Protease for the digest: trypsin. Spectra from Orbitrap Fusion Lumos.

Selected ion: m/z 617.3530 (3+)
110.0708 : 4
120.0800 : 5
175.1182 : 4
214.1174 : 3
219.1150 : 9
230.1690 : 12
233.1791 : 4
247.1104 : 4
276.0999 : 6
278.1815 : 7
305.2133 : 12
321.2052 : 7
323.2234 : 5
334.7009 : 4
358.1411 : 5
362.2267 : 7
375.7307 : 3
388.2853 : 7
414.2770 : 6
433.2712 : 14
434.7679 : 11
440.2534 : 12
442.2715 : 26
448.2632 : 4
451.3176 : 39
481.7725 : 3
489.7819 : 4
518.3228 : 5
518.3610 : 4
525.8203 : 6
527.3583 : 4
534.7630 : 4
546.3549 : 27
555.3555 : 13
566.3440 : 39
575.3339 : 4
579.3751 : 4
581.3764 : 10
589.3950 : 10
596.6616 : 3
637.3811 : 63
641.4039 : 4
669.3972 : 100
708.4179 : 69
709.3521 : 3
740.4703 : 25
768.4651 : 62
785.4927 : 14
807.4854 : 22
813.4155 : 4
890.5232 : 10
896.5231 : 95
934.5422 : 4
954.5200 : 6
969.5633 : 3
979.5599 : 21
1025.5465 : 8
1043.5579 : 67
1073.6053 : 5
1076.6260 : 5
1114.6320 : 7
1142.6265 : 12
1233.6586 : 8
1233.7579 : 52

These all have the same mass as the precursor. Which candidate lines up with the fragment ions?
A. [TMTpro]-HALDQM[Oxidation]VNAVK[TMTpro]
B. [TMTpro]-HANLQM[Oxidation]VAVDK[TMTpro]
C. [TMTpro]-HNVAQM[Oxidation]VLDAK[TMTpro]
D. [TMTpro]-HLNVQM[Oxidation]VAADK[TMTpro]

Final answer: D, [TMTpro]-HLNVQM[Oxidation]VAADK[TMTpro]. Matched ions (b and y): 2 for A, 3 for B, 4 for C and 14 for D.

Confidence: 99%
Fragment ions:
  110.0708 imm. H
  214.1174 NV internal
  219.1150 M[Oxidation]V-CO internal
  247.1104 M[Oxidation]V internal
  276.0999 QM[Oxidation] internal
  278.1815 b2++
  305.2133 whole tag
  375.7307 b4-H2O++
  414.2770 a1
  440.2534 b5-NH3++
  442.2715 b1
  451.3176 y1
  527.3583 a2
  555.3555 b2
  566.3440 y2
  637.3811 y3
  641.4039 a3
  669.3972 b3
  708.4179 y4
  740.4703 a4
  768.4651 b4
  807.4854 y5
  890.5232 y6-CH4SO
  896.5231 b5
  954.5200 y6
  979.5599 b6-CH4SO
  1025.5465 b6-H2O
  1043.5579 b6
  1114.6320 a7
  1142.6265 b7